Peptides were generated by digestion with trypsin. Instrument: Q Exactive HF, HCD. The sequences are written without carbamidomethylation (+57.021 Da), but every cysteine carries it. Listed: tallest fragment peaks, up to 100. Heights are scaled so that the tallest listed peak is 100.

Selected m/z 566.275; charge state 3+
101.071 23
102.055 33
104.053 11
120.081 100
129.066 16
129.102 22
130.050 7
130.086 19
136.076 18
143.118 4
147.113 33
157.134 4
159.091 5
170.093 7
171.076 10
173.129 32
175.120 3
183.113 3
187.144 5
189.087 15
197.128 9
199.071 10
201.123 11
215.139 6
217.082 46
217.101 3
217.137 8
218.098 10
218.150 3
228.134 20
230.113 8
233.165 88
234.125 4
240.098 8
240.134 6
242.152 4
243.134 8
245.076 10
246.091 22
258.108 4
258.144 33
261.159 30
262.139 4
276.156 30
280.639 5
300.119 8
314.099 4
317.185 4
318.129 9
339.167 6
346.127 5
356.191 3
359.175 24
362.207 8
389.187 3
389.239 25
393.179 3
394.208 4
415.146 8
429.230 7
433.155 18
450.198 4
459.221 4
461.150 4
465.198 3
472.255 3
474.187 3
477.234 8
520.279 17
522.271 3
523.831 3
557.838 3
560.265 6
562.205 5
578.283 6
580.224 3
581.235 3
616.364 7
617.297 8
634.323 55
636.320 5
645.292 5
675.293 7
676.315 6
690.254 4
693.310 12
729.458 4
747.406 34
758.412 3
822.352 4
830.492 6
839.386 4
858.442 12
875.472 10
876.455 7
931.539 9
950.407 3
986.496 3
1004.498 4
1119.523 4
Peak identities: y_1 +K (147.113), y_2 +E (276.156), y_3 +I (389.239), y_4 +M (520.279), y_5 +N (634.323), y_6 +I (747.406), y_7 +Q (875.472), y_8 +E (1004.498), y_9^2 +D (560.265), b_2 +FI (261.159), b_3 +T (362.207), b_4 +D (477.234), b_5 +T (578.283), b_6 +D (693.310), b_7 +E (822.352), b_8 +Q (950.407), y_1-18 (129.102), y_1-17 (130.086), y_2-18 (258.144), y_5-17 (617.297), y_7-17 (858.442), y_7-18^2 (429.230), y_8-18 (986.496), b_4-18 (459.221), b_6-18 (675.293), a_2 (233.165), int. IT-28 (187.144), int. TD-28 (189.087), int. IT-18 (197.128), int. TD-18 (199.071), int. IT (215.139), int. TD (217.082), int. NM-28 (218.098), int. IN (228.134), int. EQ-28 (230.113), int. EQ-18 (240.098), int. QI (242.152), int. IE (243.134), int. DE (245.076), int. NM (246.091), int. EQ (258.108), int. TDT-18 (300.119), int. TDT (318.129), int. TDE (346.127), int. QIN (356.191), int. INM (359.175), int. TDTD (433.155), int. DTDE (461.150), int. INMI (472.255), immonium Q (101.071), immonium E (102.055), immonium M (104.053), immonium F (120.081)
Proposed peptide: FITDTDEQINMIEK - 99%
Modifications: none; Elemental formula: C73H117N17O27S; Theoretical neutral mass: 1695.8026 Da; Matched intensity: 77%; Backbone bonds with an ion: 12 of 13